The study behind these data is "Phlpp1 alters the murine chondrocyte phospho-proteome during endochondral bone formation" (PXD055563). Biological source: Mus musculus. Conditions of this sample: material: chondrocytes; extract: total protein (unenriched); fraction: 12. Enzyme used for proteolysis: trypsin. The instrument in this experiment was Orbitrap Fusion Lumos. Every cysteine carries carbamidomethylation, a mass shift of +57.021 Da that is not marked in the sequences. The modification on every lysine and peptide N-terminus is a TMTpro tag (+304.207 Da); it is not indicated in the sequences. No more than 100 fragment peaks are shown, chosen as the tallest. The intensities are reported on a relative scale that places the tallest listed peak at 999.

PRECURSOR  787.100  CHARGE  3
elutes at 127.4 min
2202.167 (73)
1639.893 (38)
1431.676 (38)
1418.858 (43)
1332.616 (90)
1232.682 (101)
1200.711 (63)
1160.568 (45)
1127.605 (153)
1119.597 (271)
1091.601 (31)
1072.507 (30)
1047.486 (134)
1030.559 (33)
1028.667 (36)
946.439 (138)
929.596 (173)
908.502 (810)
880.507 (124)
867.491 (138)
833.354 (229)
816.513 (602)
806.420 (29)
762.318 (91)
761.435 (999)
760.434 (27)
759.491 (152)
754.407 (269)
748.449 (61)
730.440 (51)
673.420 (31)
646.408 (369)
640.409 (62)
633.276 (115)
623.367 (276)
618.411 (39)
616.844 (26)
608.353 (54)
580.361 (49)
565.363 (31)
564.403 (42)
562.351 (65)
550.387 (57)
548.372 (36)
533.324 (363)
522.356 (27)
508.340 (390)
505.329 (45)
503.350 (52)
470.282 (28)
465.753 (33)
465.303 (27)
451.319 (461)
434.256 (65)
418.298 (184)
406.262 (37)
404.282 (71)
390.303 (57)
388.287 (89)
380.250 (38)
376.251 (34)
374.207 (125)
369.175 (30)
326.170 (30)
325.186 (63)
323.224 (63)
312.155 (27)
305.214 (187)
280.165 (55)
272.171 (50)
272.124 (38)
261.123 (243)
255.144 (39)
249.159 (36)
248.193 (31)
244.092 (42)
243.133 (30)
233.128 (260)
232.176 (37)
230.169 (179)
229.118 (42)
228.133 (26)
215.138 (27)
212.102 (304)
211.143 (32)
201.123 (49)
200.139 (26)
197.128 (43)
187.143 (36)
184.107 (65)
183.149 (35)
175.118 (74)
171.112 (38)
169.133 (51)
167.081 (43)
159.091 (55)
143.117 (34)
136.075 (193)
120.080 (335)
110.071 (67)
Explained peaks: 451.32 = y1 +K; 508.34 = y2 +G; 623.37 = y3 +D; 754.41 = y4 +M; 867.49 = y5 +L; 1030.56 = y6 +Y; 1127.61 = y7 +P; 418.30 = b1 +L; 533.32 = b2 +D; 646.41 = b3 +L; 761.44 = b4 +D; 908.50 = b5 +F; 1119.60 = b7 +PN; 1232.68 = b8 +L; 390.30 = a1; 505.33 = a2; 618.41 = a3; 880.51 = a5; 1091.60 = a7; 183.15 = int. LP-CO; 184.11 = int. PN-CO; 200.14 = int. NL-CO; 201.12 = int. DL-CO; 211.14 = int. LP; 212.10 = int. PN; 228.13 = int. NL; 229.12 = int. DL; 233.13 = int. PY-CO; 261.12 = int. PY; 325.19 = int. PNL; 374.21 = int. LPY; 120.08 = imm F; 136.08 = imm Y; 305.21 = whole tag
Candidate peptides:
1) LDLDFPNLPYLMDGK	almost certain, 99%
Mods: only the fixed ones
Calculated mass: 2358.2791 Da
Intensity explained: 62%
Cleavages seen: 13 of 14
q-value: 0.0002
Protein's organism: Mus musculus
Measured neutral mass: 2358.278 Da